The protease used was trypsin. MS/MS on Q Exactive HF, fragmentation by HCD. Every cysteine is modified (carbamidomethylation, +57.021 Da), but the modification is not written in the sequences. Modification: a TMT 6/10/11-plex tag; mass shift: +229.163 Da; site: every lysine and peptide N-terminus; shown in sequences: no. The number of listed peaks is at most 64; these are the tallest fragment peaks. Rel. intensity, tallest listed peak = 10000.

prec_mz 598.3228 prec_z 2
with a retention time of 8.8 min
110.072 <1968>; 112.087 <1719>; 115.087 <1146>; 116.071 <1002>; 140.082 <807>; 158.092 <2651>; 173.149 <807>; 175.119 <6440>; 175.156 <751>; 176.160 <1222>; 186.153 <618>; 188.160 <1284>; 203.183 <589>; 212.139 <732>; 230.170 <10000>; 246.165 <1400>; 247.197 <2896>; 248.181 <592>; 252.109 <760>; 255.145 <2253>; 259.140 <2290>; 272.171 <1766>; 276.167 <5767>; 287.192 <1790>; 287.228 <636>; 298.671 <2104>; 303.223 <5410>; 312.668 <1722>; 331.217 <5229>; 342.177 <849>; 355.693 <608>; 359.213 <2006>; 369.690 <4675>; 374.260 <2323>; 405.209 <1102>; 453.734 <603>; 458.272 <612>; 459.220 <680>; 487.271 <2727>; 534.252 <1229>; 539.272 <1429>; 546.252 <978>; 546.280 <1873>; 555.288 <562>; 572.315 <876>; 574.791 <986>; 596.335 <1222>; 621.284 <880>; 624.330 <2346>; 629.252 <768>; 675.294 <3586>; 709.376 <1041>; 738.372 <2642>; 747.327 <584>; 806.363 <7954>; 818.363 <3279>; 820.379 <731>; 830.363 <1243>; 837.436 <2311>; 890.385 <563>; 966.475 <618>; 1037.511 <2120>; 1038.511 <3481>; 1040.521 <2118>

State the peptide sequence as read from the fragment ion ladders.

Neutral mass 1194.631 Da (precursor m/z 598.3228, 2+).

y ions in order from the C-terminus, measured from water plus a proton (19.018):
y1 175.119: +156.101 = R
y2 272.171: +97.052 = P
y4 458.272: +186.101 = possibly S + V (order not shown)
y5 572.315: +114.043 = N
y6 709.376: +137.061 = H
MH+ minus the last y ion: 486.26 = possibly A + W, or C(+57.02) + P, or E + Q, after taking off the terminal +229.16 (order not shown)

In the b series, reading runs from the N-terminus and begins at a proton (1.007):
b1 359.213: +358.206 = E with the terminal +229.16
b2 487.271: +128.058 = Q
b3 624.330: +137.059 = H
b4 738.372: +114.042 = N
b5 837.436: +99.064 = V
The last b ion falls 340.19 short of MH+ minus water, which corresponds to a stretch of undetermined residues

From b 837.436, y 272.171 and the neutral mass: 87.04 = S

The matched peptide reads EQHNVSPR and has a calculated mass of 1194.631 Da.

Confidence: near certain, 99%
Marked peaks:
imm(H): 110.072
imm(R-NH3): 112.087
y1-NH3: 158.092
y1: 175.119
tag ion: 230.170
y2-NH3: 255.145
y2: 272.171
a1: 331.217
y3-NH3: 342.177
b1: 359.213
b4++: 369.690
b6-H2O++: 453.734
y4: 458.272
b2: 487.271
y5-NH3: 555.288
y5: 572.315
a3: 596.335
b3: 624.330
y6: 709.376
b4: 738.372
b5: 837.436